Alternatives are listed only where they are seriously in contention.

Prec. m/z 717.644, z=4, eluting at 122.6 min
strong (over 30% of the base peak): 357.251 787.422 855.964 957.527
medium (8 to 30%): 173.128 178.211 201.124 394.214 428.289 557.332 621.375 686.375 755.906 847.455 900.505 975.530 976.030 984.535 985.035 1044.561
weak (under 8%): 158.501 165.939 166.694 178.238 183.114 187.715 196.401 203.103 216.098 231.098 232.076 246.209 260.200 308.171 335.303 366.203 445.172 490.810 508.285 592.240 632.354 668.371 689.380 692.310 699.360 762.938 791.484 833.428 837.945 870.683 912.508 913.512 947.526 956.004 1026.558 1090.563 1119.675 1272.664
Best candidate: TVLGHLGITKVFSNGADLSGITEEAPLK, probability 0.99
Modified residues: none
Chemical formula: C128H211N33O41
Theoretical neutral mass: 2866.5440 Da
Explained intensity: 79%
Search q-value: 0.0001
Measured neutral mass: 2866.547 Da
Order not fixed by the main ion series: T1-V2, L3-H5, G7-I8, T9-G15, L27-K28
Ions assigned: {"260.200": "y2", "357.251": "y3", "428.289": "y4", "557.332": "y5", "686.375": "y6", "787.422": "y7", "394.214": "y7^2", "900.505": "y8", "957.527": "y9", "1044.561": "y10", "1272.664": "y12", "201.124": "b2", "508.285": "b5", "621.375": "b6", "791.484": "b8", "762.938": "b15^2", "855.964": "b17^2", "912.508": "b18^2", "984.535": "b20^2", "668.371": "y6-H2O", "1026.558": "y10-H2O", "183.114": "b2-H2O", "847.455": "b17-NH3^2", "975.530": "b20-H2O^2", "976.030": "b20-NH3^2", "173.128": "a2", "203.103": "internal TE-CO", "231.098": "internal TE", "308.171": "internal LGH", "985.035": "b20^2 iso1"}

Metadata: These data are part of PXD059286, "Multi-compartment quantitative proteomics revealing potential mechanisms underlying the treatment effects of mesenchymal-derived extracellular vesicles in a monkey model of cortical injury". Species sampled: Macaca mulatta. Conditions of this sample: material: depleted plasma; health: cortical injury of primary motor cortex; time: 14 days after injury (before second infusion). Peptides were generated by digestion with trypsin. Measured on Orbitrap Fusion Lumos (HCD).